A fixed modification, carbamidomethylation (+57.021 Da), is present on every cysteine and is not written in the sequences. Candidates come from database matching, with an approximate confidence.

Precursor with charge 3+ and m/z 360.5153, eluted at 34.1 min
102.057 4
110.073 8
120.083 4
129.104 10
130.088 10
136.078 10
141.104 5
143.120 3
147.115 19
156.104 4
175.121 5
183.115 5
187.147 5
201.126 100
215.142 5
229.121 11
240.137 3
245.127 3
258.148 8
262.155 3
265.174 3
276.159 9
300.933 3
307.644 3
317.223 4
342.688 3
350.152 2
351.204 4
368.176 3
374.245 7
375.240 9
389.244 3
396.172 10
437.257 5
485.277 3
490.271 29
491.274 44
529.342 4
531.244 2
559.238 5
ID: EFHYEGGIK, 0.90
Mods: none | Precursor mass error: +14.5 ppm | Share of listed intensity explained: 22% | Bond coverage: 3 of 8 | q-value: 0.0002
Fragment assignments: y1 at 147.12 | y3 at 317.22 | y4 at 374.25 | y1-NH3 at 130.09 | y5-H2O at 485.28 | b3-H2O at 396.17 | b4-H2O at 559.24 | a1 at 102.06 | immonium H at 110.07 | immonium F at 120.08 | immonium Y at 136.08

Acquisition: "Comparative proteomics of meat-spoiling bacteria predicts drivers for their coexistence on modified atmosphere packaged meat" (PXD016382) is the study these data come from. Sample conditions: material: bacterial cells; medium: meat simulation medium; time: exponential growth phase. Digestion of the proteins employed trypsin. Peptides were fragmented with HCD and the spectra were recorded on Q Exactive HF-X.